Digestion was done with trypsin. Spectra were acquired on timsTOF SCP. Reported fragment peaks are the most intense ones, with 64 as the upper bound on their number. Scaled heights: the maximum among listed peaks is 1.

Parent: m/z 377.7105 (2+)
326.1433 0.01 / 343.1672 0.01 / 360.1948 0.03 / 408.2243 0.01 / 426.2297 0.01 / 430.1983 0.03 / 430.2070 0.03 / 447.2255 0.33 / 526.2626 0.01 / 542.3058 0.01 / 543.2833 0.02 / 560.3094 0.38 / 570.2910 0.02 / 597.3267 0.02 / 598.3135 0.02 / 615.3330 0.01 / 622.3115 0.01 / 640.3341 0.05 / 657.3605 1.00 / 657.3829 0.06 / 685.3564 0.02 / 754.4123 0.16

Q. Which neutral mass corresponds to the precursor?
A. It is 753.406 Da, since (m/z − 1.00728) × 2 gives that value.

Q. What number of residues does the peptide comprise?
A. Residue count: 7.

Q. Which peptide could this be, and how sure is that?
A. PPLSQGR (confidence 0.99)

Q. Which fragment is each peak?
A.
y3-NH3 343.17
y3 360.19
y4-NH3 430.21
y4 447.23
y5-H2O 542.31
y5-NH3 543.28
y5 560.31
y6-NH3 640.33
y6 657.36